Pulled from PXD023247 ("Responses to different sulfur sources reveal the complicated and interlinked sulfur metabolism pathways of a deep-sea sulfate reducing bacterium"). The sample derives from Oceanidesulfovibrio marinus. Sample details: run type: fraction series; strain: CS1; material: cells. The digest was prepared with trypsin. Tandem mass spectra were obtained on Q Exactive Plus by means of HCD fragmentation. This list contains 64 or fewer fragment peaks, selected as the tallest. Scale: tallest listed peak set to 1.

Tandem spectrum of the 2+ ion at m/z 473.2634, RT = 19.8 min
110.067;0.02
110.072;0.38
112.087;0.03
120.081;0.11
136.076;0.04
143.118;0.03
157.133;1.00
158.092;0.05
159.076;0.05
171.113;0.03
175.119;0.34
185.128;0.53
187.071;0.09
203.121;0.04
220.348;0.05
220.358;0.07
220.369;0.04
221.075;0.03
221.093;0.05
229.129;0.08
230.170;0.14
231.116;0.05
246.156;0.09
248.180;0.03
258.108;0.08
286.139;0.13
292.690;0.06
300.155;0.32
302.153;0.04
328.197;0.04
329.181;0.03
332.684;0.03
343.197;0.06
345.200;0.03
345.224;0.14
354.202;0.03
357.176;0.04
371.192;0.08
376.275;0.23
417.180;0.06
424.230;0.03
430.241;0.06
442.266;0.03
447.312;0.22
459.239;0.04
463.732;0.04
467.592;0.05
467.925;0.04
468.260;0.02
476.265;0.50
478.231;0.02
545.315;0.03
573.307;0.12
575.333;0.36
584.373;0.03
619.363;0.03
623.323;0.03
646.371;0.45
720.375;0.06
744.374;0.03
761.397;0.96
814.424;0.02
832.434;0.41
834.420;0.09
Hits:
1. LADAVMVAR (0.99)
Molecular formula: C40H72N12O12S
Precursor mass error: +1.0 ppm
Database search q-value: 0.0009
Fragment matches: 157.133 (a2+); 761.397 (y7+); 185.128 (b2+); 476.265 (y4+); 646.371 (y6+); 832.434 (y8+); 575.333 (y5+); 175.119 (y1+); 300.155 (b3+); 345.224 (y3+); 286.139 (DAV internal); 187.071 (AD internal); 246.156 (y2+); 229.129 (y2-NH3+); 258.108 (ADA internal); 371.192 (b4+); 417.180 (DAVM internal); 343.197 (a4+); 159.076 (AD-CO internal); 231.116 (VM internal); 158.092 (y1-NH3+); 328.197 (y3-NH3+); 302.153 (AVM internal); 357.176 (ADAV internal); 203.121 (VM-CO internal); 459.239 (y4-NH3+); 171.113 (AV internal); 143.118 (AV-CO internal); 112.087 (imm R-NH3); 744.374 (y7-NH3+); 814.424 (y8-H2O+)